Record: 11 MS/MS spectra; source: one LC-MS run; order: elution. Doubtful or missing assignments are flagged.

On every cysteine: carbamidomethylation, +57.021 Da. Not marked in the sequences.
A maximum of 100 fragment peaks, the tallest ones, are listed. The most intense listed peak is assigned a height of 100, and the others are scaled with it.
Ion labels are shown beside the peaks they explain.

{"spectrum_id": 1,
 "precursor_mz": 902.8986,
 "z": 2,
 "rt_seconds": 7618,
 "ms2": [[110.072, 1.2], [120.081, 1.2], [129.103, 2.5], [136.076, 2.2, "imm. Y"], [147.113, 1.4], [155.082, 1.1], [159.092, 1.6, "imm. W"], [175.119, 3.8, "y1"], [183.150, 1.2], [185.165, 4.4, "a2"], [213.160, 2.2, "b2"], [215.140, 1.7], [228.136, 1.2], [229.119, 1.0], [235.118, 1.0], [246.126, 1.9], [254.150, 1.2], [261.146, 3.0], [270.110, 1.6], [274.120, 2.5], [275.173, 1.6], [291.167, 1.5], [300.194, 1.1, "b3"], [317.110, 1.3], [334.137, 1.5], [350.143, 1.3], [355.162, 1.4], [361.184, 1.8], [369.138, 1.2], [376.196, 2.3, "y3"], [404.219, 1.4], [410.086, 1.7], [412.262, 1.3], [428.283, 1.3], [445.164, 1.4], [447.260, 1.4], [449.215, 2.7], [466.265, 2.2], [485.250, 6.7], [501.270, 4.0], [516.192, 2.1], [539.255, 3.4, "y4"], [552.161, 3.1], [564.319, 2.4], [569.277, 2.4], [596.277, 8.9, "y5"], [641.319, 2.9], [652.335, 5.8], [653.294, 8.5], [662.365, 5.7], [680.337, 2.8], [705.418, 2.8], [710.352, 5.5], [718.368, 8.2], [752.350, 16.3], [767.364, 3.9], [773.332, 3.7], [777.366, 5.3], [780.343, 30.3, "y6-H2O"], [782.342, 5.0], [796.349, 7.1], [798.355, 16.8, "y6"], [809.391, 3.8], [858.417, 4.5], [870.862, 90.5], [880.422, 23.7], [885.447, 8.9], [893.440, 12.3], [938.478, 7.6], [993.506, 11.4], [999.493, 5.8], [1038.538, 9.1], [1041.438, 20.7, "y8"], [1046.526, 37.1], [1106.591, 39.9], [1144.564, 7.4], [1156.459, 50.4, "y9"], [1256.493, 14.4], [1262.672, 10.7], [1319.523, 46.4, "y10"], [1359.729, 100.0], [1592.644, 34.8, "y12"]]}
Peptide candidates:
1) LVSWYDNEW(+15.99)GYSNR (prob. 90%)

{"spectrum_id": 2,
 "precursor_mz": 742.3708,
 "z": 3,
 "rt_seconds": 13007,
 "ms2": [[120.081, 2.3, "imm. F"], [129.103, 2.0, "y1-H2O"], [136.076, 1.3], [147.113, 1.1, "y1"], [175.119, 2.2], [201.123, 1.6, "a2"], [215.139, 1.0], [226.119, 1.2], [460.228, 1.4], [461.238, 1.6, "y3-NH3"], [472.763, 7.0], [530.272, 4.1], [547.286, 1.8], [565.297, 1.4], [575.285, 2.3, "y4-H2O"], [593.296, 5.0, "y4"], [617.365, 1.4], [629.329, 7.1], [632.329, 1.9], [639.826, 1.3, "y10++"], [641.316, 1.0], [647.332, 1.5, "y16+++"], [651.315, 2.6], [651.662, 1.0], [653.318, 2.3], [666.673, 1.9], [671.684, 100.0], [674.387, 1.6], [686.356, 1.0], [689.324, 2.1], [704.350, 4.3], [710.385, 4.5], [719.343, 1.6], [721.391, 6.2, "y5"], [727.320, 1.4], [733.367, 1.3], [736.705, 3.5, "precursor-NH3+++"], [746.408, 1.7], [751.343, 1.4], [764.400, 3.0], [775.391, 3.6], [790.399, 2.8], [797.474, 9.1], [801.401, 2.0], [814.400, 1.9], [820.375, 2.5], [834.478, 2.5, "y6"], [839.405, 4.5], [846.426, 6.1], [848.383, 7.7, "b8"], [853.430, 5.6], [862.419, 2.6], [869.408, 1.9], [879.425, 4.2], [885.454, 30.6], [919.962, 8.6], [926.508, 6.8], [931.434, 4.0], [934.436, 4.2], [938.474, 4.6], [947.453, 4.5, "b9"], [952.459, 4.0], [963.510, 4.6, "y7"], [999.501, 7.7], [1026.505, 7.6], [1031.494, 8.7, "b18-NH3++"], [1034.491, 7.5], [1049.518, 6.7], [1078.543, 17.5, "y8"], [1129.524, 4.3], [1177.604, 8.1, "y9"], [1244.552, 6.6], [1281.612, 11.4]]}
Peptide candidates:
1) IDGDKDGFVTVDELKDW(+31.99)IK (prob. 85%)
2) something else (prob. 15%)

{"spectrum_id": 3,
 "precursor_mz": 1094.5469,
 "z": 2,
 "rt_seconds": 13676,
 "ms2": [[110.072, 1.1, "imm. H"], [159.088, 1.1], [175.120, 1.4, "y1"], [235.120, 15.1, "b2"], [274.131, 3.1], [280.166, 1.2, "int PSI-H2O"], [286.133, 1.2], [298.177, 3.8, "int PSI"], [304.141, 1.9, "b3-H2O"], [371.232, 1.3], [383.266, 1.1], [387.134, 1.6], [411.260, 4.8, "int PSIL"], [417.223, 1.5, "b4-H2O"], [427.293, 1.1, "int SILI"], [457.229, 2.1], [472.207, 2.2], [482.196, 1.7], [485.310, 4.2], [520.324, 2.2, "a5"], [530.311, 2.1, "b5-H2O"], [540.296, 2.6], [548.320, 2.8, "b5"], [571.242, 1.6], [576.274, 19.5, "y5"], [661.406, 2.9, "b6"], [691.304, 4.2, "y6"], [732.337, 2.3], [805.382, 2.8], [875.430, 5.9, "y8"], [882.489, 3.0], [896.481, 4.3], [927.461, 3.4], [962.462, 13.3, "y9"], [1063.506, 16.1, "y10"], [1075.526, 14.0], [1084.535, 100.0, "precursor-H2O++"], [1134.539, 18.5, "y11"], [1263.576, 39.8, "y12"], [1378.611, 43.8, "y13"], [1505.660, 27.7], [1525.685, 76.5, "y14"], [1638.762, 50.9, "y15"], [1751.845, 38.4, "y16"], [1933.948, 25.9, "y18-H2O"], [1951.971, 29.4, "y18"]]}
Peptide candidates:
1) HPSILIFDEATSALDNASER at M+2 (prob. 99%)

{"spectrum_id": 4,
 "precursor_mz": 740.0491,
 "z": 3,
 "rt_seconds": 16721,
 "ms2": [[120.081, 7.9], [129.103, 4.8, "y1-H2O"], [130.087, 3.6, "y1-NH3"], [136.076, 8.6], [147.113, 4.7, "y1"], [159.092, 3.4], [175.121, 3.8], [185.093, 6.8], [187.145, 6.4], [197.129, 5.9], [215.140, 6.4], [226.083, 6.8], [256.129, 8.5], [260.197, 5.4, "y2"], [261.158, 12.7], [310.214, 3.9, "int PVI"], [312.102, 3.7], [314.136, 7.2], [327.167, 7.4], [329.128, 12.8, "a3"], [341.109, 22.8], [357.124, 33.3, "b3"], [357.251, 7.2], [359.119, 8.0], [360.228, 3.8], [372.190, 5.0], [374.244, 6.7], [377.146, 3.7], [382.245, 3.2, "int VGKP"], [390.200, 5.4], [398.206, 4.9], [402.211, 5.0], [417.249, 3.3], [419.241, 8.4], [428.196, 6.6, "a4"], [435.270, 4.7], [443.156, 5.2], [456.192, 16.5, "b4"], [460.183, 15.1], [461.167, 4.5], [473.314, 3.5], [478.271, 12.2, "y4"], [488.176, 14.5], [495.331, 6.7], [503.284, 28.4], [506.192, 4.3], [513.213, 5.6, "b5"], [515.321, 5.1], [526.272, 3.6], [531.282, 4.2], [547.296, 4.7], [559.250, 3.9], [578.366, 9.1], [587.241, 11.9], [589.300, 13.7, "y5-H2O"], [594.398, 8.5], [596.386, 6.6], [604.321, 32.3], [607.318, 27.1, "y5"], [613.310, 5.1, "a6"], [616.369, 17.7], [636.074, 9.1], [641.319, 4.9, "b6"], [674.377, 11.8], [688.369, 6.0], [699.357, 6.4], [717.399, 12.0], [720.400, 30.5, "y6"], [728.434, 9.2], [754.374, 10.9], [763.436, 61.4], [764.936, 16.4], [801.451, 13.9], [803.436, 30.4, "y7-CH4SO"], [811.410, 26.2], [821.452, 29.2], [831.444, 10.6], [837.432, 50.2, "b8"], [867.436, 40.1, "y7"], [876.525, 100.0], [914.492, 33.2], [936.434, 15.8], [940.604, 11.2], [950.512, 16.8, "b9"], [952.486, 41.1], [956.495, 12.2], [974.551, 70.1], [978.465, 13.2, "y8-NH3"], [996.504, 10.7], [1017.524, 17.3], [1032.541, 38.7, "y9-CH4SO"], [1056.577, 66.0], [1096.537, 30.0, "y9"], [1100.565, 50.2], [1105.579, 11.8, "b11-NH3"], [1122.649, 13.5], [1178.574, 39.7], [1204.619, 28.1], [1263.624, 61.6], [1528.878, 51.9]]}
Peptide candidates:
1) CN(-17.03)VVGKPVITATQM(+15.99)LESMIK (prob. 70%)
2) something else (prob. 30%)

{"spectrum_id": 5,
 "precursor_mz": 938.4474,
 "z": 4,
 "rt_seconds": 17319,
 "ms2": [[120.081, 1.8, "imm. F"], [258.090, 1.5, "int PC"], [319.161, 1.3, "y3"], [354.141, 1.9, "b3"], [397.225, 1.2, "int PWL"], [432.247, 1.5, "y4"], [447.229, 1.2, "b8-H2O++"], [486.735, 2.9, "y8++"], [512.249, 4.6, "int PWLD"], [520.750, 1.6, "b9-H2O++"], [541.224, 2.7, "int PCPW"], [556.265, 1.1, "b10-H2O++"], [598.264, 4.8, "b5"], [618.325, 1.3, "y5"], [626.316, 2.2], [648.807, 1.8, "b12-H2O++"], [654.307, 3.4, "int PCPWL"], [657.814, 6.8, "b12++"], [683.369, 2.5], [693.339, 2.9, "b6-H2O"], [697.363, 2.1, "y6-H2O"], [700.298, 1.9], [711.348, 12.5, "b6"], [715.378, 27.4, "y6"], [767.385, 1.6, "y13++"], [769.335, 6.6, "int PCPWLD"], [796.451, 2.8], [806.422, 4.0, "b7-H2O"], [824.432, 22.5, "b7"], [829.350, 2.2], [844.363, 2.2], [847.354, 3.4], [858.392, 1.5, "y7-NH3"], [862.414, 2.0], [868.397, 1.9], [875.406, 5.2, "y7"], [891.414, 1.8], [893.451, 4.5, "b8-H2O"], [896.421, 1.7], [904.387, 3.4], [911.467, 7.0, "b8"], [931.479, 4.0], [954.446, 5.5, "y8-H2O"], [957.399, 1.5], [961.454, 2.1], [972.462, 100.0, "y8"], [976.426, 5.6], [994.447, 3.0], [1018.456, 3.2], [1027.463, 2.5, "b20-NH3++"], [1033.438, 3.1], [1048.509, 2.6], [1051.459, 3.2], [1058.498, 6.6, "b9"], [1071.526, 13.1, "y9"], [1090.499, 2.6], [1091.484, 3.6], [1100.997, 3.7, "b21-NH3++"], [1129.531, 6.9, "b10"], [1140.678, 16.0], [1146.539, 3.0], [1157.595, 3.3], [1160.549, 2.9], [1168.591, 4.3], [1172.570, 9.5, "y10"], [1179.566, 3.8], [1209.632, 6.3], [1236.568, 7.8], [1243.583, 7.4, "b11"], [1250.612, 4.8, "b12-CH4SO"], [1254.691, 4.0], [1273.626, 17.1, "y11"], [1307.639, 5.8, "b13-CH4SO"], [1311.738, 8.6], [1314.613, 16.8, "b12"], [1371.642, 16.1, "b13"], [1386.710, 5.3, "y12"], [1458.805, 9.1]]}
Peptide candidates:
1) HSEPFLLSM(+15.99)ANAGPNTN(+0.98)GSQFFITTVPCPWLDGK (prob. 70%)
2) HSEPFLLSM(+15.99)ANAGPN(+0.98)TNGSQFFITTVPCPWLDGK (prob. 10%)
3) HSEPFLLSM(+15.99)ANAGPNTNGSQFFITTVPCPWLDGK at M+1 (prob. 5%)
4) something else (prob. 15%)

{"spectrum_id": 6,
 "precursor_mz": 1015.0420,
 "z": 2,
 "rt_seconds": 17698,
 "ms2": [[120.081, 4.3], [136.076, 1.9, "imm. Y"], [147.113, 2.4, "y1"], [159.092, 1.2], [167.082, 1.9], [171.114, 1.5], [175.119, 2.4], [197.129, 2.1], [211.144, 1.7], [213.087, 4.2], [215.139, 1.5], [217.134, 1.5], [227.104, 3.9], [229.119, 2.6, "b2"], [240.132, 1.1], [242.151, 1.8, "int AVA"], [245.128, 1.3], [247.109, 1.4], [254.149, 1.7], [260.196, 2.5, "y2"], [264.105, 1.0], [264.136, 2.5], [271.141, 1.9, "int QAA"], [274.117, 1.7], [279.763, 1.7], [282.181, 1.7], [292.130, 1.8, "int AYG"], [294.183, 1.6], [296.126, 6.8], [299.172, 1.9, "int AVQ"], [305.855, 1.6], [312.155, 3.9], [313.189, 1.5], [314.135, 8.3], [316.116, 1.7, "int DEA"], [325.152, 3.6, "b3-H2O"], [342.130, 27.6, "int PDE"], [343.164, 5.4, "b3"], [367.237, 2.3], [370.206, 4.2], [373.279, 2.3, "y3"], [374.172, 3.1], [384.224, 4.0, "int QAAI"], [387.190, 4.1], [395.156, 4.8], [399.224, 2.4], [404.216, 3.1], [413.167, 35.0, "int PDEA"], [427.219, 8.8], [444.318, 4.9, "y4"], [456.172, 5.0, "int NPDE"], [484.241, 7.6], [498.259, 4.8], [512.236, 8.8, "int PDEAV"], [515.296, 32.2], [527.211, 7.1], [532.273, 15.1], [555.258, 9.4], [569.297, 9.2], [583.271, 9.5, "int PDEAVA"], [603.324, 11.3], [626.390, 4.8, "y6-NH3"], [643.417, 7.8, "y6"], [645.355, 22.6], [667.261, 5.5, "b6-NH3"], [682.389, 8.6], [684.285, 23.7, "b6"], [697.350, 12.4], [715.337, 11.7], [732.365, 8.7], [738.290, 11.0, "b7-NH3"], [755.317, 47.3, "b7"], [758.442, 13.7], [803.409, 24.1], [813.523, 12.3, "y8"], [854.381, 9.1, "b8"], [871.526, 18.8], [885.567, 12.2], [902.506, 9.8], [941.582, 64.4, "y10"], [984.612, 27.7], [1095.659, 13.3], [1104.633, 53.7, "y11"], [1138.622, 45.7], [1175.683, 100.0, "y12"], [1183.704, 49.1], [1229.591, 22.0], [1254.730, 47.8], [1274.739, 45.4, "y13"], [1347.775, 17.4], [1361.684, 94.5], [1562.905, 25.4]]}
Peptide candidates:
1) (+27.99)-SINPDEAVAYGAAVQAAILK (prob. 80%)
2) S(+27.99)INPDEAVAYGAAVQAAILK (prob. 5%)

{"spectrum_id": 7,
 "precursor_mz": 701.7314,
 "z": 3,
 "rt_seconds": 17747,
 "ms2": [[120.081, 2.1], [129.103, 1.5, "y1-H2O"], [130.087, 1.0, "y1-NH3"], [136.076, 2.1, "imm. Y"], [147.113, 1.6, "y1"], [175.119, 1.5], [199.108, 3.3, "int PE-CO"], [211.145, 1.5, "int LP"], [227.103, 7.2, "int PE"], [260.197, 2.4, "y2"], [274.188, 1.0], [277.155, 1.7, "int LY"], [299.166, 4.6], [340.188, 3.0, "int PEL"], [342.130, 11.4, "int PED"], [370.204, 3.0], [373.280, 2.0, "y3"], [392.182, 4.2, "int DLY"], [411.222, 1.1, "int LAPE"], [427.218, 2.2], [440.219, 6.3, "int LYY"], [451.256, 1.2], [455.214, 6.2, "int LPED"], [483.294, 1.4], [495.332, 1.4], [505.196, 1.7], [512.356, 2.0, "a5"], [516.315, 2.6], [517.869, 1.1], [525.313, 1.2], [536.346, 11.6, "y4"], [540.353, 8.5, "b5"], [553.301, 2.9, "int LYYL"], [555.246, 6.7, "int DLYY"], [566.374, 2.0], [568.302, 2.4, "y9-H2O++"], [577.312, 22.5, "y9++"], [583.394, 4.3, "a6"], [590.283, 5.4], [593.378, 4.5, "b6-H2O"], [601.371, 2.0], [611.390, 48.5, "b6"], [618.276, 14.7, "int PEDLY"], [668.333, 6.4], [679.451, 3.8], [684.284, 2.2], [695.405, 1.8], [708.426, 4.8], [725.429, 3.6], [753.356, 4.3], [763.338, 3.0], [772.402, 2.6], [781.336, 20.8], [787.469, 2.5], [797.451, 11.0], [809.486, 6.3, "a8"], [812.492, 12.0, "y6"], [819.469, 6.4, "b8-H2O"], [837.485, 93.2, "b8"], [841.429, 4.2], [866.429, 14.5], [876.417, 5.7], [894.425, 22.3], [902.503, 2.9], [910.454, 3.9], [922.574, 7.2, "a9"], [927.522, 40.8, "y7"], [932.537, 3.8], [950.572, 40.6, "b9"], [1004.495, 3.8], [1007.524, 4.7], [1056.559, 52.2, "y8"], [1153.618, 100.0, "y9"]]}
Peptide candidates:
1) KLQGLAPELPEDLYYLIK (prob. 99%)
Cleavage: one end was not made by the enzyme

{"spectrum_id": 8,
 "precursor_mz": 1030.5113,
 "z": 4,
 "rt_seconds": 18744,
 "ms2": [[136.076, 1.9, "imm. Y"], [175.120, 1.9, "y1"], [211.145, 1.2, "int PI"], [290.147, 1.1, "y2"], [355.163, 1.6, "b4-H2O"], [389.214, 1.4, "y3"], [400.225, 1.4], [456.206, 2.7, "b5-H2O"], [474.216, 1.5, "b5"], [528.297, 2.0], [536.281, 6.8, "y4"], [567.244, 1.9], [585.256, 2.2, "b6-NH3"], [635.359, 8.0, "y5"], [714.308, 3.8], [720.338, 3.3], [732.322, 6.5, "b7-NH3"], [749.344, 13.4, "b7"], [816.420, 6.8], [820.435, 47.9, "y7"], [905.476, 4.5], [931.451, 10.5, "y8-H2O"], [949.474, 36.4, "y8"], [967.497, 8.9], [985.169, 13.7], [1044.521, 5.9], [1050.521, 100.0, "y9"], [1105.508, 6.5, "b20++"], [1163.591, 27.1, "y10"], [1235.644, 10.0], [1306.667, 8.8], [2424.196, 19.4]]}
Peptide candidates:
1) N(+0.98)GSITQFPILTM(+15.99)PNDDITHPVPDLTGYITEGQVFVDR at M+1 (prob. 90%)

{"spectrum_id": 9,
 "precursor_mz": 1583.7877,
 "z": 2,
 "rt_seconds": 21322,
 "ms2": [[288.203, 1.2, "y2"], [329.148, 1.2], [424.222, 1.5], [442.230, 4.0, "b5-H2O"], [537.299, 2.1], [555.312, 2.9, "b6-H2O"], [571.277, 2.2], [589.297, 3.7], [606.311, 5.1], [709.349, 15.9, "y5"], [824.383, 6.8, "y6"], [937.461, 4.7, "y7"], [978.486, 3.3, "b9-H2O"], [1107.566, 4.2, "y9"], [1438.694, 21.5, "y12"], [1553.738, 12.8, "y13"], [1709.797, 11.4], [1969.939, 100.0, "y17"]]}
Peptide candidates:
1) ISATSIFFESLPYGVDETTGLIDYEELR at M+1 (prob. 90%)

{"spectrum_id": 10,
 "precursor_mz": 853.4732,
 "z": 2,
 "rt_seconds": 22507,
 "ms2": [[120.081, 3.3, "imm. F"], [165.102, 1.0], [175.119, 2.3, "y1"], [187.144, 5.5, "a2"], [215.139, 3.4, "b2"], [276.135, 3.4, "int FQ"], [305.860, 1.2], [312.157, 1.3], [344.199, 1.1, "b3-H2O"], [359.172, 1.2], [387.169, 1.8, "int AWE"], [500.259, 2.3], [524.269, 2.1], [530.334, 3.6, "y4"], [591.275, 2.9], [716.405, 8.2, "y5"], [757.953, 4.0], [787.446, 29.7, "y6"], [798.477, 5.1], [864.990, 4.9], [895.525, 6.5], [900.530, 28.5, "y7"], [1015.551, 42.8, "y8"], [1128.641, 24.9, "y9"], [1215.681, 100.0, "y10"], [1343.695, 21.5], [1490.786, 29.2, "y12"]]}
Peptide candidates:
1) TIFQSLDIAWELLR at M+1 (prob. 99%)

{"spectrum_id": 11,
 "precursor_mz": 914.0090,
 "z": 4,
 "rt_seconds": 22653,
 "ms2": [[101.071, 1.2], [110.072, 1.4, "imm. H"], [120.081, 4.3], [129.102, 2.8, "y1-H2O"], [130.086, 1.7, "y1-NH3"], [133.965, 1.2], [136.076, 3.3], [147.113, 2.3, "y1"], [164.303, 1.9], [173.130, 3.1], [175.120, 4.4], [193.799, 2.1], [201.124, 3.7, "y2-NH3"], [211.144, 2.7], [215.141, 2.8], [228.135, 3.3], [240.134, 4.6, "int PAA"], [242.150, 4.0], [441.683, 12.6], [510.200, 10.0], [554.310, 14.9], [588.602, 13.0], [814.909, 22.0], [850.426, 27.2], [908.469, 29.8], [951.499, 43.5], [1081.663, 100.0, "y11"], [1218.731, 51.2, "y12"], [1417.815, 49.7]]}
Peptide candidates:
1) LIHSEN(+0.98)GVTISNDGATVVSLLNVVHPAAALLVDIAK at M+1 (prob. 15%)
2) LIHSENGVTISN(+0.98)DGATVVSLLNVVHPAAALLVDIAK at M+1 (prob. 15%)
3) LIHSENGVTISNDGATVVSLLN(+0.98)VVHPAAALLVDIAK at M+1 (prob. 15%)
4) LIHSENGVTISNDGATVVSLLNVVHPAAALLVDIAK at M+2 (prob. 10%)
5) something else (prob. 45%)

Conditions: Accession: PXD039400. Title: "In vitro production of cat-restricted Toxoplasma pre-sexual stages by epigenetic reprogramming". Organisms in this study: Homo sapiens and Toxoplasma gondii RH. Recorded for this sample: strain: RH AP2XII-1 mAID / AP2XI-2 mAID; material: infected human foreskin fibroblast cells; genotype: AP2XII-1 and AP2XI-2 conditional double knockdown (auxin-inducible degron); treatment: indole-3-acetic acid (AP2 depletion); time: 48 h; medium: DMEM with 10% fetal bovine serum. enzyme=trypsin. Instrument used: Q Exactive HF.